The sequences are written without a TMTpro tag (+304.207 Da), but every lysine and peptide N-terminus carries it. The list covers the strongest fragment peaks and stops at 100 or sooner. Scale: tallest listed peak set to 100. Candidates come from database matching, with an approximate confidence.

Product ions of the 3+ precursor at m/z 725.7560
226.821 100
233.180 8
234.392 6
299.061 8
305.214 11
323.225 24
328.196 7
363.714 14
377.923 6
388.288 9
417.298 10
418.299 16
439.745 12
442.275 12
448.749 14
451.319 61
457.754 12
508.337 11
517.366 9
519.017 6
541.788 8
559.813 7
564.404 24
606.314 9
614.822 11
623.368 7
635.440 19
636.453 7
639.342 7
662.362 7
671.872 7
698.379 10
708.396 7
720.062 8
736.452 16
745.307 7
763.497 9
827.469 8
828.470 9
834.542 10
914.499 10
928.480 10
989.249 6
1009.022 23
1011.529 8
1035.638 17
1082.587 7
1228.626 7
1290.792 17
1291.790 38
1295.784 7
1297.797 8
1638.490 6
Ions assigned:
- y1, 451.32
- y2, 564.40
- y3, 635.44
- y4, 763.50
- y5, 834.54
- b1, 442.28
- b3²⁺, 328.20
- b4²⁺, 363.71
- b5, 827.47
- b6, 914.50
- b6²⁺, 457.75
- b8²⁺, 614.82
- b6-H2O²⁺, 448.75
- b7-H2O²⁺, 541.79
- b8-NH3²⁺, 606.31
- b9-H2O²⁺, 662.36
- tag ion, 305.21
- b5 M+1, 828.47
Likeliest peptide: HVNATSWQLAQALK
Certainty: 0.99
Elemental formula: C86[13C]14H161N23[15N]4O26 | Monoisotopic mass: 2174.2457 Da | Explained intensity: 35% | Protein's organism: Bdellovibrio bacteriovorus | Measured neutral mass: 2174.246 Da

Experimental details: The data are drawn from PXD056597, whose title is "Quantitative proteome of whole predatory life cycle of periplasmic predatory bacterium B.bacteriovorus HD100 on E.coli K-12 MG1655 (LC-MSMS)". The sample comes from Bdellovibrio bacteriovorus HD100. Conditions of this sample: strain: HD100 and K-12 MG1655; material: cell pellet; genotype: wild type; medium: Ca/HEPES buffer. Enzyme used for proteolysis: trypsin. Instrument = Orbitrap Fusion Lumos.